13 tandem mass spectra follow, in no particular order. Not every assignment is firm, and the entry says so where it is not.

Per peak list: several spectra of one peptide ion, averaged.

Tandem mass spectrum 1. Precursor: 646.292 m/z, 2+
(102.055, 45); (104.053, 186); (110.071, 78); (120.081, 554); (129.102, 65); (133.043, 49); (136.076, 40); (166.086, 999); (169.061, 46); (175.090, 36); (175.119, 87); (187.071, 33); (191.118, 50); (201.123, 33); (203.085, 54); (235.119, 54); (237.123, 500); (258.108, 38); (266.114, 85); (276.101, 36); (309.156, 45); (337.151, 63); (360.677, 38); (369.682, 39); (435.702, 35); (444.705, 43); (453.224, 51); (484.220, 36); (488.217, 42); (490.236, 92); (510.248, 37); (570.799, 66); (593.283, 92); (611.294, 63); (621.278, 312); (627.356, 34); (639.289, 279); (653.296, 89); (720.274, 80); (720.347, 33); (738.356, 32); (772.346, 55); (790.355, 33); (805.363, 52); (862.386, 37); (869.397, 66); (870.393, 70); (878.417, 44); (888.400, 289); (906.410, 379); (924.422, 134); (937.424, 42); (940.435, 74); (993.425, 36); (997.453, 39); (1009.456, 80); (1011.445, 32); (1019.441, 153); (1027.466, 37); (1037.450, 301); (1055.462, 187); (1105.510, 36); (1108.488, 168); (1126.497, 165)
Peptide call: EGPAFHPSTMAF
Confidence in the match: very strong
Could also be: nothing close
Formula: C59H82N14O17S
Marked peaks:
| m/z | ion |
|---|---|
| 166.086 | y1 |
| 120.081 | imm. F |
| 237.123 | y2 |
| 906.410 | b9-H2O |
| 621.278 | b6-H2O |
| 1037.450 | b10-H2O |
| 639.289 | b6 |
| 1055.462 | b10 |
| 104.053 | imm. M |
| 1108.488 | b11-H2O |
| 1126.497 | b11 |
| 924.422 | b9 |
| 653.296 | y6 |
| 266.114 | b3-H2O |
| 110.071 | imm. H |
| 337.151 | b4-H2O |
| 611.294 | a6 |
| 772.346 | y7-H2O |
| 203.085 | MA internal |
| 235.119 | HP internal |
| 805.363 | b8-H2O |
| 453.224 | PAFH internal |
| 169.061 | b2-H2O |
| 102.055 | a1 |
| 488.217 | PSTMA internal |
| 937.424 | y8 |
| 1027.466 | a10 |
| 175.090 | MA-CO internal |
| 484.220 | b5-H2O |
| 1105.510 | y10 |
| 790.355 | y7 |
| 187.071 | b2 |

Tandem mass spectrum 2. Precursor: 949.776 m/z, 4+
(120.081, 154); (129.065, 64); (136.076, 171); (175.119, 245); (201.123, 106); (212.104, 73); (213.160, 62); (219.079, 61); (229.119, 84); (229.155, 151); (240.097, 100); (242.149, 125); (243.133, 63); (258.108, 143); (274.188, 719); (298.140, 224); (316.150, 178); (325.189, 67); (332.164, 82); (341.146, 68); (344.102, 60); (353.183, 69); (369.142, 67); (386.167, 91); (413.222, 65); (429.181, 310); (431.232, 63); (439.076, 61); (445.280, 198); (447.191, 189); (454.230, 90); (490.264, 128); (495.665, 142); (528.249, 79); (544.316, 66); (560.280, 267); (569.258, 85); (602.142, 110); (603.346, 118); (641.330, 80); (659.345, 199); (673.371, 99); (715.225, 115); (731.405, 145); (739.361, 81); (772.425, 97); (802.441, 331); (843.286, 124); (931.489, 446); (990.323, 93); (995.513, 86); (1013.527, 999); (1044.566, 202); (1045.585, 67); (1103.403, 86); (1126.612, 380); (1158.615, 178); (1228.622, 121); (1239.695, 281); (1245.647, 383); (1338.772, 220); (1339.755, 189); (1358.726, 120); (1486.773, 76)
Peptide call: SLEDVQAKVLEIPYKGKDLSMIVLLPNEIDGLQK
Confidence in the match: weak
Could also be: nothing close
Marked peaks:
| m/z | ion |
|---|---|
| 1013.527 | y9 |
| 1126.612 | y10 |
| 802.441 | y7 |
| 1239.695 | y11 |
| 298.140 | DLS-H2O internal |
| 1338.772 | y12 |
| 445.280 | y4 |
| 1339.755 | y12 M+1 |
| 447.191 | DLSM internal |
| 316.150 | DLS internal |
| 136.076 | imm. Y |
| 201.123 | b2 |
| 454.230 | LPNE internal |
| 995.513 | y9-H2O |
| 569.258 | PNEID internal |
| 332.164 | LSM internal |
| 341.146 | PNE internal |
| 325.189 | LPN internal |
| 431.232 | SMIV internal |

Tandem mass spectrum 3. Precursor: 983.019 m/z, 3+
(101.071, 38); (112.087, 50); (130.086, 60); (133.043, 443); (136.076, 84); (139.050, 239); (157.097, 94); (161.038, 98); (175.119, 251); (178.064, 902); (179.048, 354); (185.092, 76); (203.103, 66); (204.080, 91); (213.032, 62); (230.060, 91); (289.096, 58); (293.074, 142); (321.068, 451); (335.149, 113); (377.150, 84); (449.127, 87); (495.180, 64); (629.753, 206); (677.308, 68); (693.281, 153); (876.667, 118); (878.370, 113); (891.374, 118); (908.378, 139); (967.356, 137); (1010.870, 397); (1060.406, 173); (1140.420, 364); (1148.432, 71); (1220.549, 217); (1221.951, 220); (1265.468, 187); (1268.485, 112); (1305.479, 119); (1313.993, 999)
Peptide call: C(+57.02)C(+57.02)PSYC(+57.02)VSSC(+57.02)C(+57.02)RPQC(+57.02)C(+57.02)QTTC(+57.02)C(+57.02)R
Confidence in the match: strong
Could also be: nothing close
Formula: C108H175N39O40S9
Marked peaks:
| m/z | ion |
|---|---|
| 1313.993 | y20(2+) |
| 321.068 | b2 |
| 133.043 | a1 |
| 1010.870 | y15(2+) |
| 1140.420 | y17(2+) |
| 175.119 | y1 |
| 1221.951 | y18(2+) |
| 1265.468 | y19(2+) |
| 1060.406 | y16(2+) |
| 293.074 | a2 |
| 967.356 | y14(2+) |
| 1305.479 | y20-NH3(2+) |
| 335.149 | y2 |
| 157.097 | PS-CO internal |
| 449.127 | QC(+57.02)C(+57.02) internal |
| 136.076 | imm. Y |
| 185.092 | PS internal |
| 203.103 | TT internal |
| 495.180 | y3 |
| 289.096 | QC(+57.02) internal |
| 112.087 | imm. R-NH3 |
| 101.071 | imm. Q |

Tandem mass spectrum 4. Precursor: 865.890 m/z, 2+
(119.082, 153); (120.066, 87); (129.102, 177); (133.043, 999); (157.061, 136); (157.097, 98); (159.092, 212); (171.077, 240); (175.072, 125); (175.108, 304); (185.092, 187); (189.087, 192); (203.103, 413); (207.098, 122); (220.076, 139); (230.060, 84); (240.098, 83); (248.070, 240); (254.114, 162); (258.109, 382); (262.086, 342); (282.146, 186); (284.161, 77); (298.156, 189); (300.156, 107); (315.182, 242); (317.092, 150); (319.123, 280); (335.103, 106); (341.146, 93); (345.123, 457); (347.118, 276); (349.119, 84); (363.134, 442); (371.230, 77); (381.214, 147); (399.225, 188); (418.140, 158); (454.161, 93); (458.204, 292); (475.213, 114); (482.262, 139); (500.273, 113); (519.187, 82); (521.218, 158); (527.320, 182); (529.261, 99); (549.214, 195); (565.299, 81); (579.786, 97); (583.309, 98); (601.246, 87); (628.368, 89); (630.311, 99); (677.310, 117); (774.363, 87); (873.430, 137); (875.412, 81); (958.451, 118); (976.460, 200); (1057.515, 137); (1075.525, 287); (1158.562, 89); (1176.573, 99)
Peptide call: TTC(+57.02)WKPTTVTTC(+57.02)SST
Confidence in the match: very strong
Could also be: nothing close
Formula: C71H115N19O27S2
Marked peaks:
| m/z | ion |
|---|---|
| 133.043 | imm. C(cam) |
| 345.123 | b3-H2O |
| 363.134 | b3 |
| 203.103 | b2 |
| 175.108 | a2 |
| 1075.525 | b9 |
| 159.092 | imm. W |
| 976.460 | b8 |
| 549.214 | b4 |
| 189.087 | y2-H2O |
| 399.225 | PTTV internal |
| 185.092 | b2-H2O |
| 282.146 | PTT-H2O internal |
| 521.218 | a4 |
| 317.092 | C(+57.02)SS-H2O internal |
| 1057.515 | b9-H2O |
| 207.098 | y2 |
| 958.451 | b8-H2O |
| 677.310 | b5 |
| 475.213 | C(+57.02)WK internal |
| 500.273 | PTTVT internal |
| 300.156 | PTT internal |
| 335.103 | C(+57.02)SS internal |
| 529.261 | b9-H2O(2+) |
| 630.311 | b11-H2O(2+) |
| 1176.573 | b10 |
| 579.786 | b10-H2O(2+) |
| 454.161 | y4 |
| 1158.562 | b10-H2O |
| 120.066 | y1 |
| 774.363 | b6 |
| 349.119 | TC(+57.02)S internal |
| 875.412 | b7 |

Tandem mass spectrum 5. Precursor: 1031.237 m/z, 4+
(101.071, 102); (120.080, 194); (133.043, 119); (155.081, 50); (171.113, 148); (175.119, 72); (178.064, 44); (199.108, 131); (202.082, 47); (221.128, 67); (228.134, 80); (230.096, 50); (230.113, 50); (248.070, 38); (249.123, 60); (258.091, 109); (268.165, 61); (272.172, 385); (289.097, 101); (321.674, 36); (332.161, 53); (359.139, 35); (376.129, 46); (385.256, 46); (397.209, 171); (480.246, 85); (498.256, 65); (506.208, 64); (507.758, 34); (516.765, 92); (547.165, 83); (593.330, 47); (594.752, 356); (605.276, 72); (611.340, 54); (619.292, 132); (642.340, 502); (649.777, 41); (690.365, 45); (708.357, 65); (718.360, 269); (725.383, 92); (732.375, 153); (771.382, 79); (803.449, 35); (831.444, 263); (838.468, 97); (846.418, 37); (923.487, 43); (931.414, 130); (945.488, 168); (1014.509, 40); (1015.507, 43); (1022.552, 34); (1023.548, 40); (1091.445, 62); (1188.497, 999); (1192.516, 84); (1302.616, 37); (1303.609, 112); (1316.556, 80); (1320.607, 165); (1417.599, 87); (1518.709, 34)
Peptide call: VPTC(+57.02)FLLNSC(+57.02)QPTPGLETLNLTTFTQPC(+57.02)C(+57.02)EPC(+57.02)LPR
Confidence in the match: very strong
Could also be: nothing close
Formula: C177H281N47O56S5
Marked peaks:
| m/z | ion |
|---|---|
| 1188.497 | y9 |
| 642.340 | y5 |
| 272.172 | y2 |
| 594.752 | y9(2+) |
| 718.360 | b6 |
| 831.444 | b7 |
| 120.080 | imm. F |
| 397.209 | PGLE internal |
| 945.488 | b8 |
| 1320.607 | b11 |
| 732.375 | PTC(+57.02)FLL internal |
| 171.113 | GL internal |
| 619.292 | PTC(+57.02)FL internal |
| 199.108 | PT internal |
| 931.414 | y7 |
| 133.043 | imm. C(cam) |
| 258.091 | PC(+57.02) internal |
| 101.071 | imm. Q |
| 289.097 | C(+57.02)Q internal |
| 1417.599 | y11 |
| 547.165 | PC(+57.02)C(+57.02)E internal |
| 228.134 | LN internal |
| 1316.556 | y10 |
| 771.382 | y6 |
| 175.119 | y1 |
| 605.276 | b5 |
| 221.128 | TF-CO internal |
| 498.256 | PGLET internal |
| 506.208 | PTC(+57.02)F internal |
| 1091.445 | y8 |
| 268.165 | PGL internal |
| 249.123 | TF internal |
| 611.340 | PGLETL internal |
| 230.096 | PC(+57.02)-CO internal |
| 155.081 | PG internal |
| 230.113 | TQ internal |
| 202.082 | NS internal |
| 385.256 | y3 |
| 376.129 | SC(+57.02)Q internal |
| 690.365 | a6 |
| 1015.507 | b9-H2O M+1 |
| 649.777 | y10-H2O(2+) |
| 1014.509 | b9-H2O |
| 248.070 | SC(+57.02) internal |
| 1302.616 | y22(2+) |
| 321.674 | y5(2+) |
| 803.449 | a7 |
| 359.139 | PTC(+57.02) internal |
| 1518.709 | b13 |

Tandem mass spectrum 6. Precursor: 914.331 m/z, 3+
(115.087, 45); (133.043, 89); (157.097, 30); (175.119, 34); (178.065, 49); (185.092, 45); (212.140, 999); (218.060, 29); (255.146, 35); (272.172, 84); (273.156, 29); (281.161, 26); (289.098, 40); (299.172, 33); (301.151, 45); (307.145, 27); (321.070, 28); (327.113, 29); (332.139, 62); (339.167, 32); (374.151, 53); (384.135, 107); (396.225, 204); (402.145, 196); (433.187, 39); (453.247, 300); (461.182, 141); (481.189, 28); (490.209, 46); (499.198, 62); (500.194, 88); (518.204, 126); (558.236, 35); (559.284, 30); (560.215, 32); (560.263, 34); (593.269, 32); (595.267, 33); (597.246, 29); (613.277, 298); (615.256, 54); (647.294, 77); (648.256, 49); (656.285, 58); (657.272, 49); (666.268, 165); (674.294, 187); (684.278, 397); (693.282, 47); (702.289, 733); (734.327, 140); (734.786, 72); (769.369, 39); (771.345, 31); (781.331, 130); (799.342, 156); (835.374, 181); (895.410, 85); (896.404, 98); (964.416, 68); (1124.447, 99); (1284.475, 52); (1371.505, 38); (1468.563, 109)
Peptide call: STSGTC(+57.02)GSSC(+57.02)C(+57.02)QPSC(+57.02)C(+57.02)ETSSC(+57.02)QPR
Confidence in the match: strong
Could also be: nothing close
Formula: C98H161N35O45S6
Marked peaks:
| m/z | ion |
|---|---|
| 835.374 | y7 |
| 734.327 | y6 |
| 1468.563 | y12 |
| 1124.447 | y9 |
| 133.043 | imm. C(cam) |
| 272.172 | y2 |
| 647.294 | y5 |
| 734.786 | y12(2+) |
| 964.416 | y8 |
| 1284.475 | y10 |
| 1371.505 | y11 |
| 255.146 | y2-NH3 |
| 560.263 | y4 |
| 175.119 | y1 |

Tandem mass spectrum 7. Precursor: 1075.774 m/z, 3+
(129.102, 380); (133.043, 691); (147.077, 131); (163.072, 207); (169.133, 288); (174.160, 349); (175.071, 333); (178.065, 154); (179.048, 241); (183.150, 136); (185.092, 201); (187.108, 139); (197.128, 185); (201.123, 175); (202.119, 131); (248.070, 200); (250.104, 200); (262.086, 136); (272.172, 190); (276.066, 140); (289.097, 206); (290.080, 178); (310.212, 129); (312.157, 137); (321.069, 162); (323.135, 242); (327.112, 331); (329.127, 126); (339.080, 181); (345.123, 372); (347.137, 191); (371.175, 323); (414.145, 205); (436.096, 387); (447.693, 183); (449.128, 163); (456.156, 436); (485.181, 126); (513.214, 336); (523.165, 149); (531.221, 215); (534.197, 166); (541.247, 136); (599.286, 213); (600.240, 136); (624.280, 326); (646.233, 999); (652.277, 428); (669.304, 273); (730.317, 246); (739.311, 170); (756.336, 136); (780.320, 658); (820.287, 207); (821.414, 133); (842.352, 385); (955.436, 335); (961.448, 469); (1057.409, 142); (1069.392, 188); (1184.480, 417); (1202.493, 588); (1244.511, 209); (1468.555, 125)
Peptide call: QPSC(+57.02)PVSSC(+57.02)AQPLC(+57.02)C(+57.02)DPVIC(+57.02)EPSC(+57.02)SVSSG
Confidence in the match: strong
Could also be: nothing close
Formula: C127H205N37O49S6
Marked peaks:
| m/z | ion |
|---|---|
| 646.233 | PLC(+57.02)C(+57.02)D internal |
| 133.043 | imm. C(cam) |
| 780.320 | y8 |
| 1202.493 | b11 |
| 456.156 | b4-NH3 |
| 652.277 | b6-NH3 |
| 1184.480 | b11-H2O |
| 436.096 | C(+57.02)C(+57.02)D internal |
| 345.123 | PSC(+57.02) internal |
| 327.112 | PSC(+57.02)-H2O internal |
| 371.175 | PLC(+57.02) internal |
| 669.304 | b6 |
| 531.221 | PVSSC(+57.02) internal |
| 599.286 | PVIC(+57.02)E internal |
| 163.072 | y2 |
| 250.104 | y3 |
| 347.137 | C(+57.02)SV internal |
| 1069.392 | y10 |
| 739.311 | b7-NH3 |
| 1057.409 | b10-NH3 |
| 312.157 | DPV internal |
| 541.247 | PSC(+57.02)PV internal |
| 756.336 | b7 |
| 310.212 | PVI internal |
| 329.127 | C(+57.02)SV-H2O internal |

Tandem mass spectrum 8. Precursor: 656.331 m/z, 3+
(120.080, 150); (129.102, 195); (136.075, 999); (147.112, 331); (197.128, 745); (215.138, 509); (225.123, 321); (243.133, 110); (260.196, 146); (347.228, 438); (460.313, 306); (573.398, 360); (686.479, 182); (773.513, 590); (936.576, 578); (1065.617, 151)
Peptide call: EIEC(+57.02)QNQEYSLLLSIK
Confidence in the match: very strong
Could also be: nothing close
Formula: C85H139N21O30S
Marked peaks:
| m/z | ion |
|---|---|
| 136.075 | imm. Y |
| 773.513 | y7 |
| 936.576 | y8 |
| 215.138 | a2 |
| 347.228 | y3 |
| 573.398 | y5 |
| 147.112 | y1 |
| 225.123 | b2-H2O |
| 460.313 | y4 |
| 129.102 | y1-H2O |
| 686.479 | y6 |
| 1065.617 | y9 |
| 260.196 | y2 |
| 243.133 | b2 |

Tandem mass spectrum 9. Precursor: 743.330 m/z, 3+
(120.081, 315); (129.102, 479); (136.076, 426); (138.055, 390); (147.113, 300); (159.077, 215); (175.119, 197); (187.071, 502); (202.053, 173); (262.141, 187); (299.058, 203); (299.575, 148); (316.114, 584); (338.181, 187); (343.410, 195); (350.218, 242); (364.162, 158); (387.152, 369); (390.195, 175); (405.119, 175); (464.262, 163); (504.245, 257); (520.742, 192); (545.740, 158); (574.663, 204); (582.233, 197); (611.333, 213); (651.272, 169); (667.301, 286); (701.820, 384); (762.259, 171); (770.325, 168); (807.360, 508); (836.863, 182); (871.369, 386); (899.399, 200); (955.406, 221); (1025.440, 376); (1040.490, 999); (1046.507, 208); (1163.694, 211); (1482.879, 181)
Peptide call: LVHNFEEGGGVAM(+15.99)GM(+15.99)YNQDK
Confidence in the match: very strong
Could also be: nothing close
Formula: C94H142N26O33S2
Marked peaks:
| m/z | ion |
|---|---|
| 1040.490 | b10 |
| 316.114 | EEG internal |
| 807.360 | y7-CH4SO |
| 129.102 | y1-H2O |
| 136.076 | imm. Y |
| 871.369 | y7 |
| 1025.440 | y9-CH4SO |
| 120.081 | imm. F |
| 147.113 | y1 |
| 667.301 | y5 |
| 504.245 | y4 |
| 350.218 | b3 |
| 611.333 | b5 |
| 520.742 | b10(2+) |
| 262.141 | y2 |
| 390.195 | y3 |
| 464.262 | b4 |

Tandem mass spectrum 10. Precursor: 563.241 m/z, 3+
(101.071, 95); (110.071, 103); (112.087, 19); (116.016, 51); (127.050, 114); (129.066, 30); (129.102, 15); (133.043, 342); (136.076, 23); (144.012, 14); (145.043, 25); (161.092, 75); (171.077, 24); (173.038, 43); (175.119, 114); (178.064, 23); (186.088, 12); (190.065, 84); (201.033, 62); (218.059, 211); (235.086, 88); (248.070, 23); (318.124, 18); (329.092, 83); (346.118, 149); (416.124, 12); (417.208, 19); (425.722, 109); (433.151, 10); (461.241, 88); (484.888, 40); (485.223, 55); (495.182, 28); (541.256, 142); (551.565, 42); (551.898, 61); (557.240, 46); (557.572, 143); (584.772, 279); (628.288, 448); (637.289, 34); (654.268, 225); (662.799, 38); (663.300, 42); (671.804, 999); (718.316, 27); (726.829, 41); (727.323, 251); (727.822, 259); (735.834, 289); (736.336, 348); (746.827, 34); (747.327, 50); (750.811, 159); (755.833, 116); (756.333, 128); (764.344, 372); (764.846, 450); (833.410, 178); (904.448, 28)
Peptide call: C(+57.02)GQSSSC(+57.02)APVYC(+57.02)RR
Confidence in the match: very strong
Could also be: nothing close
Formula: C65H106N24O23S3
Marked peaks:
| m/z | ion |
|---|---|
| 671.804 | y11(2+) |
| 764.846 | y13(2+) M+1 |
| 628.288 | y10(2+) |
| 764.344 | y13(2+) |
| 736.336 | y12(2+) M+1 |
| 133.043 | a1 |
| 735.834 | y12(2+) |
| 584.772 | y9(2+) |
| 727.822 | y12-NH3(2+) M+1 |
| 727.323 | y12-NH3(2+) |
| 218.059 | b2 |
| 833.410 | y6-NH3 |
| 346.118 | b3 |
| 557.572 | parent-NH3(3+) |
| 541.256 | y8(2+) |
| 756.333 | y13-NH3(2+) M+1 |
| 755.833 | y13-NH3(2+) |
| 175.119 | y1 |
| 425.722 | y6(2+) |
| 101.071 | imm. Q |
| 461.241 | y7(2+) |
| 190.065 | a2 |
| 329.092 | b3-NH3 |
| 557.240 | parent-H2O(3+) |
| 663.300 | y11-H2O(2+) M+1 |
| 726.829 | y12-H2O(2+) |
| 662.799 | y11-H2O(2+) |
| 637.289 | y4-NH3 |
| 904.448 | y7-NH3 |
| 248.070 | SC(+57.02) internal |
| 136.076 | imm. Y |
| 112.087 | imm. R-NH3 |
| 417.208 | y6-NH3(2+) |
| 318.124 | a3 |
| 186.088 | GQ internal |
| 416.124 | b4-NH3 |
| 433.151 | b4 |

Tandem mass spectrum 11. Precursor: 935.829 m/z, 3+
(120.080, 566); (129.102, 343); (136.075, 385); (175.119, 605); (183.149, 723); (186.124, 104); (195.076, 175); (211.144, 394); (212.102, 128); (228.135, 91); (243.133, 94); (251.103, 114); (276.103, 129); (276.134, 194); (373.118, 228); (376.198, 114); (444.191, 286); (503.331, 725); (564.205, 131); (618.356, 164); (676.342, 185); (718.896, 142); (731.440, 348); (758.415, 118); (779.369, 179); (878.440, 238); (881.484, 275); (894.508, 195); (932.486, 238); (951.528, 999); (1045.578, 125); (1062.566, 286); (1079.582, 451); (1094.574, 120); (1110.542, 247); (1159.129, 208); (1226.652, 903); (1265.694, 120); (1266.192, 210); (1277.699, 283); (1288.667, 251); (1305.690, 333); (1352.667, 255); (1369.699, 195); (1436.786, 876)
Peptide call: QM(+15.99)NVGTRPINLEPIFQGYIDSLKR
Confidence in the match: strong
Could also be: nothing close
Formula: C124H201N35O37S
Marked peaks:
| m/z | ion |
|---|---|
| 951.528 | y8 |
| 1226.652 | y10 |
| 1436.786 | y12 |
| 503.331 | y4 |
| 183.149 | PI-CO internal |
| 175.119 | y1 |
| 120.080 | imm. F |
| 1079.582 | y9 |
| 211.144 | PI internal |
| 136.075 | imm. Y |
| 731.440 | y6 |
| 1305.690 | b12-CH4SO |
| 1062.566 | y9-NH3 |
| 1352.667 | b12-NH3 |
| 1110.542 | b10-NH3 |
| 373.118 | b3-NH3 |
| 1266.192 | y22(2+) M+1 |
| 1159.129 | y20(2+) |
| 894.508 | y7 |
| 1369.699 | b12 |
| 276.134 | FQ internal |
| 676.342 | b12-H2O(2+) |
| 618.356 | y5 |
| 718.896 | y12(2+) |
| 276.103 | b2 |
| 212.102 | b2-CH4SO |
| 1265.694 | y22(2+) |
| 1094.574 | b19(2+) |
| 243.133 | LE internal |
| 228.135 | IN internal |

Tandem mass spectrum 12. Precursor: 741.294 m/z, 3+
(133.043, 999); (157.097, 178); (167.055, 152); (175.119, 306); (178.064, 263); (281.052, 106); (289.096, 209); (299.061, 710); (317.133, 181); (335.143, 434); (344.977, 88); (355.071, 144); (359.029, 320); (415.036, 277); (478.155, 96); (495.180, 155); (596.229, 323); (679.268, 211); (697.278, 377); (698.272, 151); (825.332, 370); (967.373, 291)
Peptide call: GLENC(+57.02)C(+57.02)RPSYC(+57.02)QTTC(+57.02)C(+57.02)R
Confidence in the match: strong
Could also be: nothing close
Formula: C84H136N30O31S5
Marked peaks:
| m/z | ion |
|---|---|
| 133.043 | imm. C(cam) |
| 697.278 | y5 |
| 825.332 | y6 |
| 596.229 | y4 |
| 175.119 | y1 |
| 679.268 | y5-H2O |
| 289.096 | C(+57.02)Q internal |
| 495.180 | y3 |
| 698.272 | y5 M+1 |
| 478.155 | y3-NH3 |

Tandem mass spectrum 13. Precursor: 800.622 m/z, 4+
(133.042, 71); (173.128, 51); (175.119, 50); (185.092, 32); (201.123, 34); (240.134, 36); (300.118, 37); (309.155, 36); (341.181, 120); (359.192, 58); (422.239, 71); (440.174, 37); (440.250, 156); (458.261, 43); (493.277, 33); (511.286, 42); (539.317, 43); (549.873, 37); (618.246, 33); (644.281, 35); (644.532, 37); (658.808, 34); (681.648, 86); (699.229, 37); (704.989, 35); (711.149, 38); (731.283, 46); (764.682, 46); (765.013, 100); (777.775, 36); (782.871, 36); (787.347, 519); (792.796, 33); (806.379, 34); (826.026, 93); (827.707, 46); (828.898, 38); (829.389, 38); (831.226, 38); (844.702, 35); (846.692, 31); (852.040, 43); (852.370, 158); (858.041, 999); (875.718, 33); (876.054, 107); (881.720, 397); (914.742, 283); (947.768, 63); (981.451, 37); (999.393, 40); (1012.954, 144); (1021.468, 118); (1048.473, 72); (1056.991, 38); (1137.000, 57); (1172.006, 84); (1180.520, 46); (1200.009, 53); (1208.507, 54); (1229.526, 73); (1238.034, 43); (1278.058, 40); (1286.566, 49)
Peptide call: GSITVVAPDSC(+57.02)APC(+57.02)QPRSSSFSC(+57.02)GSSRSVR
Confidence in the match: strong
Could also be: nothing close
Formula: C128H211N43O47S3
Marked peaks:
| m/z | ion |
|---|---|
| 858.041 | y23(3+) |
| 787.347 | y21(3+) |
| 881.720 | y24(3+) |
| 914.742 | y25(3+) |
| 440.250 | b5-H2O |
| 1012.954 | y18-NH3(2+) |
| 341.181 | b4-H2O |
| 1021.468 | y18(2+) |
| 1172.006 | y21-NH3(2+) |
| 1048.473 | y19-NH3(2+) |
| 133.042 | imm. C(cam) |
| 947.768 | y26(3+) |
| 359.192 | b4 |
| 1137.000 | y20(2+) |
| 173.128 | SI-CO internal |
| 175.119 | y1 |
| 1286.566 | y23(2+) |
| 1180.520 | y21(2+) |
| 458.261 | b5 |
| 1238.034 | y22(2+) |
| 539.317 | b6-H2O |
| 829.389 | y15(2+) M+1 |
| 828.898 | y15(2+) |
| 1056.991 | y19(2+) |
| 981.451 | y27(3+) |
| 300.118 | PDS internal |
| 240.134 | b3-H2O |
| 704.989 | y19(3+) |
| 201.123 | SI internal |
| 658.808 | y12(2+) |

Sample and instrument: The analysed material came from Homo sapiens. Fragmentation by HCD.